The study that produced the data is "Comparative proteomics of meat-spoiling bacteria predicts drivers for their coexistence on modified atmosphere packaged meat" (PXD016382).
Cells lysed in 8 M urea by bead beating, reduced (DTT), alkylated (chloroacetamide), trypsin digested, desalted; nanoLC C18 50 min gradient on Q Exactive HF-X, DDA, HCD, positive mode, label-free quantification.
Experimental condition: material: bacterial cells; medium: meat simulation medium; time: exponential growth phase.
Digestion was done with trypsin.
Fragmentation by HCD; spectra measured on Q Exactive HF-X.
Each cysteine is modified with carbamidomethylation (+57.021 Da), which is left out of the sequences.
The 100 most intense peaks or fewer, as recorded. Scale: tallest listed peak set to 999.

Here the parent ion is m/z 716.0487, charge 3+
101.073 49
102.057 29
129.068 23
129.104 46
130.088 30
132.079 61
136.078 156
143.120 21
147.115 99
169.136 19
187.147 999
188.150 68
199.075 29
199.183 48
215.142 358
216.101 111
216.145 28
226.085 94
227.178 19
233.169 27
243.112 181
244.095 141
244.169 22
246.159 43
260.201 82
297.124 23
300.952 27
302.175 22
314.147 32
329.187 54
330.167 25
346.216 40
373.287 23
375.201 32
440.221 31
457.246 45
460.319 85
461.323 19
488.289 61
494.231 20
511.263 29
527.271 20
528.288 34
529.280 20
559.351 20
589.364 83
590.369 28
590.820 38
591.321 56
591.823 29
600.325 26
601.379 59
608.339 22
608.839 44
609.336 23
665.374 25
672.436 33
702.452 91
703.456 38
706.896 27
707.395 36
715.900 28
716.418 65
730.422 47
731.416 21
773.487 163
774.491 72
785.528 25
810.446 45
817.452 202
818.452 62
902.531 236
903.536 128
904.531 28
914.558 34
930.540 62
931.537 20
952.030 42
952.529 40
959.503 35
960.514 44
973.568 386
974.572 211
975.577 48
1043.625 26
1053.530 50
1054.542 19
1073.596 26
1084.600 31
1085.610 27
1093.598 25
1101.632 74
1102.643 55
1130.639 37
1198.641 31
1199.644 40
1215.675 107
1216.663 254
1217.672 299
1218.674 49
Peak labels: y2 at 246.159 | y3 at 375.201 | y4 at 488.289 | y5 at 601.379 | y6 at 730.422 | y7 at 817.452 | y8 at 930.540 | y9 at 1093.598 | y16^2 at 952.030 | b2 at 244.095 | b4 at 440.221 | b9 at 1053.530 | b9^2 at 527.271 | b2-18 at 226.085 | a2 at 216.101 | immonium Q at 101.073 | immonium E at 102.057 | immonium Y at 136.078 | y7 isotope at 818.452 | y8 isotope at 931.537 | y16^2 isotope at 952.529 | b9 isotope at 1054.542
Candidates:
1. NEPVKIDEQYLSEIIEAR (very strong)
Precursor mass error: +13.5 ppm
Bond coverage: 10 of 17
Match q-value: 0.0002
Protein's organism: Carnobacterium divergens
Observed mass: 2145.124 Da
Apparently also in the isolation window: TLNQAEALESILK, charge 2, m/z 715.41; its peaks: y1 at 147.115 | b2 at 215.142 | y2 at 260.201 | b3 at 329.187 | y3 at 373.287 | b4 at 457.246 | y4 at 460.319 | b5 at 528.288 | y5 at 589.364 | y6 at 702.452 | y7 at 773.487 | y8 at 902.531 | y9 at 973.568 | y10 at 1101.632 | y11 at 1215.675